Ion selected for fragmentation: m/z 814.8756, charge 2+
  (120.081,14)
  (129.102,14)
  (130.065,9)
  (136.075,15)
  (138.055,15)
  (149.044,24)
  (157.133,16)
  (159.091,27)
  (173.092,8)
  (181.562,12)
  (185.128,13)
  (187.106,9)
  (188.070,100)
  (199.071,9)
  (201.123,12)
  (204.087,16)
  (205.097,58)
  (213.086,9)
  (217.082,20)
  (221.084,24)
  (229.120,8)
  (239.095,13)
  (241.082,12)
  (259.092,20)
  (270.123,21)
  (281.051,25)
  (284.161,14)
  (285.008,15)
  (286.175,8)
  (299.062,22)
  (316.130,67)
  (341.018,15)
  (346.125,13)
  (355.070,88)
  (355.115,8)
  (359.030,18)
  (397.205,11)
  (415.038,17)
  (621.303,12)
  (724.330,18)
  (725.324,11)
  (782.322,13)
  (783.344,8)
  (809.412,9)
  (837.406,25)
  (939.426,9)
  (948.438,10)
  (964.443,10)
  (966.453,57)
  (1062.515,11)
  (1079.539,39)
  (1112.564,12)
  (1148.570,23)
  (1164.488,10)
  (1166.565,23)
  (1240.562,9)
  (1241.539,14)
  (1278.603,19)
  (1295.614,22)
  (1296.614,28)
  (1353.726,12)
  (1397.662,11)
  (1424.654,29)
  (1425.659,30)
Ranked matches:
1) LATEGDHLQ[Deamidated]LSEEW, probability 99%
Modifications: deamidation on Q9; Chemical formula: C71H105N17O27; Monoisotopic mass: 1627.7366 Da; Precursor error: +0.0 ppm; Explained intensity: 43%; Organism: Homo sapiens
Ions assigned:
157.133  a2
159.091  imm. W
185.128  b2
205.097  y1
286.175  b3
316.130  y2-H2O
346.125  int(SEE)
397.205  b4-H2O
724.330  b7
809.412  a8
837.406  b8
948.438  b9-H2O
966.453  b9
1062.515  b10-NH3
1079.539  b10
1148.570  b11-H2O
1166.565  b11
1278.603  b12-NH3
1295.614  b12
1296.614  b12 iso1
1424.654  b13
1425.659  b13 iso1

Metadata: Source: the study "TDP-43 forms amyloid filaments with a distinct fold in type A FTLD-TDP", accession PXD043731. Source species: Homo sapiens. Proteins were proteolysed with chymotrypsin. Mass spectrometer Orbitrap Eclipse, fragmentation HCD.